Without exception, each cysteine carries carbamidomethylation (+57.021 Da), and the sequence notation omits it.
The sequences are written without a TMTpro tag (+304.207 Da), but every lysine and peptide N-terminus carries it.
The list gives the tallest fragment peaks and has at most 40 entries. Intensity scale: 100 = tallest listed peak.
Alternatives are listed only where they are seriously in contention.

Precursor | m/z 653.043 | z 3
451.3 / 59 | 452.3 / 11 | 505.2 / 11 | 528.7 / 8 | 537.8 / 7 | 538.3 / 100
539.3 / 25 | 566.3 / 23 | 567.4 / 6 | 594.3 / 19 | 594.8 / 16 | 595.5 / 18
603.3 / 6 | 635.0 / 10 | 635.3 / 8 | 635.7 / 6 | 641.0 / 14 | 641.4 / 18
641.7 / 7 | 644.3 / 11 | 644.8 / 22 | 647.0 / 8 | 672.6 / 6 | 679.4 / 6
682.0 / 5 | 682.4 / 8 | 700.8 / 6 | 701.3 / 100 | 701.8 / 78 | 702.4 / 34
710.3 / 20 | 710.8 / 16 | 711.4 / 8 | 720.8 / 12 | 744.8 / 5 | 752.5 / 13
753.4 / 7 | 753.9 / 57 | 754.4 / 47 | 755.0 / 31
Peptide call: none found
Measured neutral mass: 1956.107 Da

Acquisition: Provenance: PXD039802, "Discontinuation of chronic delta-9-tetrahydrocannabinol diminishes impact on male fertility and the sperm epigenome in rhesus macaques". This one is from Macaca mulatta. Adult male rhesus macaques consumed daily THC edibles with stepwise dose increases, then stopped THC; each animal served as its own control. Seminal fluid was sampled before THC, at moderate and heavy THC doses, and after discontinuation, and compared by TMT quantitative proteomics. Experimental condition: run type: fraction series; material: seminal fluid; mixed conditions: pre-THC, moderate THC, heavy THC and post-discontinuation samples plus pooled reference. Digest: trypsin. Acquisition was done on Orbitrap Fusion. Fragment masses are of low resolution, good to about 0.5 m/z.